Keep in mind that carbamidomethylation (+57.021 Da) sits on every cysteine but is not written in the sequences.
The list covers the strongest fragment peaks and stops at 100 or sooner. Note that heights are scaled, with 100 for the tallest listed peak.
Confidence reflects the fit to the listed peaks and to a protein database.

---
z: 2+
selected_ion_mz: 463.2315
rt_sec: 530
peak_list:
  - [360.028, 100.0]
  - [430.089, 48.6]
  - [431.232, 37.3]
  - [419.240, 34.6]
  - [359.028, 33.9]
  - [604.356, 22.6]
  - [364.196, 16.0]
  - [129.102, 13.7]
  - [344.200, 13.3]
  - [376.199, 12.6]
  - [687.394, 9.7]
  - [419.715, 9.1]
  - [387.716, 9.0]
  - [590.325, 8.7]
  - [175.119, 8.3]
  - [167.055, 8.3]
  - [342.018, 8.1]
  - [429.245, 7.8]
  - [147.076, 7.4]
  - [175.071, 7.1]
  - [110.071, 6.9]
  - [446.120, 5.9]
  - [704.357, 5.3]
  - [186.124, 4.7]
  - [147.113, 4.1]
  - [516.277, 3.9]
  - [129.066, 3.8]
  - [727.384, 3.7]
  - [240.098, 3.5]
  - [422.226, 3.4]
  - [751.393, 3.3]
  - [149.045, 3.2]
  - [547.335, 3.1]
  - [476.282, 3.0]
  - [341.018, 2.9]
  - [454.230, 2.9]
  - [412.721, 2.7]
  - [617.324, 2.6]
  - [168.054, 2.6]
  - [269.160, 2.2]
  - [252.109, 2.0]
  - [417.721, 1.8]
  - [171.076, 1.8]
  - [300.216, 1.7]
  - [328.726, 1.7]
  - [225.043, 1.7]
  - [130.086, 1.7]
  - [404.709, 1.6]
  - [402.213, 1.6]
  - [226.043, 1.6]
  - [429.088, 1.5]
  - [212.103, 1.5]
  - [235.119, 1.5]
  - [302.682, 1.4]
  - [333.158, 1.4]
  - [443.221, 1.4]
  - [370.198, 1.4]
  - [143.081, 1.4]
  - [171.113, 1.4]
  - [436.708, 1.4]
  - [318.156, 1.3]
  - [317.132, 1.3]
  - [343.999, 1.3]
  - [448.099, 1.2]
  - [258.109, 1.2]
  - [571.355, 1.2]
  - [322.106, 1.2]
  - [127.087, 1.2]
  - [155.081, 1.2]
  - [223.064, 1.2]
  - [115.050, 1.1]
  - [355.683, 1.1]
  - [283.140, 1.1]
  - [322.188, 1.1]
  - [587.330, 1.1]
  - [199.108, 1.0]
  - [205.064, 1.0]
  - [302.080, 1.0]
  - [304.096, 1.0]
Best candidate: SSM[Oxidation]GKPFR (99%)
Modifications: oxidation on M3
Monoisotopic mass: 924.4487 Da
Error: -0.3 ppm
Bond coverage: 7 of 7
From protein: Ribosomal protein (A0A0F7SE76)
Protein's organism: Phaffia rhodozyma
Residues whose order the peaks leave open: none
Peak assignments: a2 (147.076), b2 (175.071), y1 (175.119), b3-CH4SO (258.109), y5++ (302.682), b3-H2O (304.096), b3 (322.106), y2 (322.188), int. M[Oxidation]GK (333.158), y6-CH4SO++ (344.200), y6++ (376.199), y7-CH4SO++ (387.716), y3-NH3 (402.213), y3 (419.240), y7++ (419.715), parent-CH4SO++ (431.232), parent-H2O++ (454.230), y4 (547.335), y5-NH3 (587.330), y5 (604.356), y6-CH4SO (687.394), y6 (751.393)

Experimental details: Organism: Phaffia rhodozyma. Proteins were extracted from 12 h cultures in urea buffer, alkylated with iodoacetamide, digested with trypsin and desalted on C18. K-ε-GG peptides were enriched by antibody. Analysis used nanoLC C18 on a Q Exactive HF-X in positive mode, DDA top20 with HCD. Sample conditions: strain: CBS 6938; genotype: wild type; material: cells; time: 12 h culture; extract: K-ε-GG ubiquitin remnant peptide enrichment. Proteolytic enzyme: trypsin. The spectra come from Q Exactive HF-X, and fragmentation was by HCD.